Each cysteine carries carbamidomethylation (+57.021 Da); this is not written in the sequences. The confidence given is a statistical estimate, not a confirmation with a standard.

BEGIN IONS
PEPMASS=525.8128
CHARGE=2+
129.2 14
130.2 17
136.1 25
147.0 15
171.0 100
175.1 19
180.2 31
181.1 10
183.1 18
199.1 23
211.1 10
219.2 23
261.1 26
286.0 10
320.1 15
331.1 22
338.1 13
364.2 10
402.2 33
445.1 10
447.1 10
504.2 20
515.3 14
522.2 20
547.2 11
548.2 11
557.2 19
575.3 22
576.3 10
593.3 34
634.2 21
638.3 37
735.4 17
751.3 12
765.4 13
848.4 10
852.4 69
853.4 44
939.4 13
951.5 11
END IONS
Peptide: VVSSYLAAIK - 0.99
PTMs: none; Molecular formula: C49H83N11O14; Intensity explained: 44%; Bonds covered: 7 of 9
Peak assignments:
- 136.1: immonium Y
- 147.0: y1
- 171.0: a2
- 199.1: b2
- 286.0: b3
- 331.1: y3
- 402.2: y4
- 515.3: y5
- 765.4: y7
- 852.4: y8
- 853.4: y8 isotope
- 951.5: y9

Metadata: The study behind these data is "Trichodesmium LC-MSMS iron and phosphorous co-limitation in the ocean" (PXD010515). The sample derives from Trichodesmium erythraeum IMS101. Sample conditions: strain: IMS101. Digestion protease: trypsin. Source instrument: Orbitrap Fusion. The fragment scans are low resolution (about ±0.5 m/z).